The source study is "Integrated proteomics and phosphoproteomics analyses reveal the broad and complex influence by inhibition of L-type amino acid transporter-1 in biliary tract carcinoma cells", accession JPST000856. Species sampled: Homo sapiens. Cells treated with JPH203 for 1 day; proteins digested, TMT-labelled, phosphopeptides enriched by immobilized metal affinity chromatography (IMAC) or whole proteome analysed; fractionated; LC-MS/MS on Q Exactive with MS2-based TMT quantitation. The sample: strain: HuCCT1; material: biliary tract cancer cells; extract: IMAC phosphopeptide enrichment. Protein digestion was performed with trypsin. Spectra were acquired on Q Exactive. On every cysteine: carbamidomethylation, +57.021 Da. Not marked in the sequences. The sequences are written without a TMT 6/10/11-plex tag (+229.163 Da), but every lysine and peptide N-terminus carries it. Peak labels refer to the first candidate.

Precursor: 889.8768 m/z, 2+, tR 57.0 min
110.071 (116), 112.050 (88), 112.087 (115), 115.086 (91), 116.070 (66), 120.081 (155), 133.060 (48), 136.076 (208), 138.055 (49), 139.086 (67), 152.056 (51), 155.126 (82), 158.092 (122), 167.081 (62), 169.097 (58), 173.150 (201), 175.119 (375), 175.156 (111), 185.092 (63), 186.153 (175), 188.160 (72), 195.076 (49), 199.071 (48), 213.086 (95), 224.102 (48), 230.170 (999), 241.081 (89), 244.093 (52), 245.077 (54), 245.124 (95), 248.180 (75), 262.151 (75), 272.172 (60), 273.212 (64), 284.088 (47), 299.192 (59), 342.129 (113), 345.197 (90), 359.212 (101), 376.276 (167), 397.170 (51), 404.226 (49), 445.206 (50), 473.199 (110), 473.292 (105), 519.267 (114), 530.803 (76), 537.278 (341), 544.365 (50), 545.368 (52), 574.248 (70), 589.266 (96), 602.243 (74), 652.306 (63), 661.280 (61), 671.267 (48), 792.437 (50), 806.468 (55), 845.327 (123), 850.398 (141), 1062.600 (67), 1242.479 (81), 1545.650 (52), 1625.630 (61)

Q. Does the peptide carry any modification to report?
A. Yes, namely phosphorylation on Y1.

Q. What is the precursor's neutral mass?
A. In daltons, 1777.739, from (m/z − 1.00728) × 2.

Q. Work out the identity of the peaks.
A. [(175.119, "y1 +R"), (262.151, "y2 +S"), (537.278, "y4 +QF"), (652.306, "y5 +D"), (473.199, "b1 +Y[Phospho]"), (602.243, "b2 +E"), (1242.479, "b8"), (158.092, "y1-NH3"), (245.124, "y2-NH3"), (519.267, "y4-H2O"), (671.267, "b3-H2O"), (845.327, "b5-H2O"), (445.206, "a1"), (574.248, "a2"), (661.280, "a3"), (112.087, "imm(R-NH3)"), (120.081, "imm(F)"), (136.076, "imm(Y)"), (230.170, "intact tag")]

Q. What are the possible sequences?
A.
1. Y[Phospho]ESSSYTDQFSR [99%]

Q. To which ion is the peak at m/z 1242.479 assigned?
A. The m/z 1242.479 peak is b8, meaning the first 8 residues (YESSSYTD), charge 1+.

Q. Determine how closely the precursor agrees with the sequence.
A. The m/z calculates to 889.8772, so the error is -0.5 ppm.

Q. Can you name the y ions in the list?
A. y1, y2, y4 and y5.